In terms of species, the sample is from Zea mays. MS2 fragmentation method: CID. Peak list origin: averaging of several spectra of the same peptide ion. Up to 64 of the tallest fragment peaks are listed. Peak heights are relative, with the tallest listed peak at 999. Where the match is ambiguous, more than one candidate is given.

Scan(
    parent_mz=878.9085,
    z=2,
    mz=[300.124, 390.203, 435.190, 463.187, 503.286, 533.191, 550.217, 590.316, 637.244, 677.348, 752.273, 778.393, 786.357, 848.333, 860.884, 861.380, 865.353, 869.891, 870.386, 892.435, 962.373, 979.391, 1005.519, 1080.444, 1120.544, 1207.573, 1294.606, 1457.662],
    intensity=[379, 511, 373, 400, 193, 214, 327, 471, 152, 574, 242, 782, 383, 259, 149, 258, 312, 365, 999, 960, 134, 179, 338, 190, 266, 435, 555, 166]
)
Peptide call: GQNYSSDLNTSSLSQR
Confidence: confident, 99%
Other candidates: none
Molecular formula: C70H113N23O30
Monoisotopic mass: 1755.8024 Da
Residues whose order the peaks leave open: G1-Q2, S14-R16
Ion assignments:
390.203: y3
503.286: y4
590.316: y5
677.348: y6
778.393: y7
892.435: y8
1005.519: y9
1120.544: y10
1207.573: y11
1294.606: y12
1457.662: y13
786.357: y14²⁺
300.124: b3
463.187: b4
550.217: b5
637.244: b6
752.273: b7
865.353: b8
979.391: b9
1080.444: b10
533.191: b5-NH3
848.333: b8-NH3
962.373: b9-NH3
435.190: a4
869.891: precursor-H2O²⁺
870.386: precursor-NH3²⁺